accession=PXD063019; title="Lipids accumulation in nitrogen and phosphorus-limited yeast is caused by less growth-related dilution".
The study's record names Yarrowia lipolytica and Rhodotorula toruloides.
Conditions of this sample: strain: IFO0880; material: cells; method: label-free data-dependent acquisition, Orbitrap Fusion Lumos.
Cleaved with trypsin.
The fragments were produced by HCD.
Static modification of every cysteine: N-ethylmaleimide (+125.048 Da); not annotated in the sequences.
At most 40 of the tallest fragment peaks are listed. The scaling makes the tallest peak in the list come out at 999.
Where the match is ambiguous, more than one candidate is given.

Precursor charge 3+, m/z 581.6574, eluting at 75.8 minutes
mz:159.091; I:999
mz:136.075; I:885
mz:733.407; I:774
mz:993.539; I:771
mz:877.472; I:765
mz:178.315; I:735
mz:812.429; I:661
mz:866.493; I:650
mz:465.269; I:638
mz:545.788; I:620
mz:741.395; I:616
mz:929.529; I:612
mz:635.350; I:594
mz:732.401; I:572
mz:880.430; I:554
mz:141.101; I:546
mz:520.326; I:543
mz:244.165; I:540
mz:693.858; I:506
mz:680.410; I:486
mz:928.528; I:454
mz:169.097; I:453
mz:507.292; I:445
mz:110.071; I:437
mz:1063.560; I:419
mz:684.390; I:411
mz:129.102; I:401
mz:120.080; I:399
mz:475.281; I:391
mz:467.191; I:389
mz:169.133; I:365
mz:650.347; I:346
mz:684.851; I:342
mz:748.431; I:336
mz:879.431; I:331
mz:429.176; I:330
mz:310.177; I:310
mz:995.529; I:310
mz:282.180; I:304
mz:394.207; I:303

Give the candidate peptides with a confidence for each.
1. PPAQIQLEWVHSLPK (confident, 98%)

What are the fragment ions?
110.071 Imm-H
129.102 y1-H2O+
159.091 Imm-W
244.165 y2+
394.207 b4+
507.292 b5+
635.350 b6+
650.347 b11++
680.410 y6+
684.851 b12-H2O++
693.858 b12++
741.395 b13-H2O++
748.431 b7+
866.493 y7+
877.472 b8+
995.529 y8+
1063.560 b9+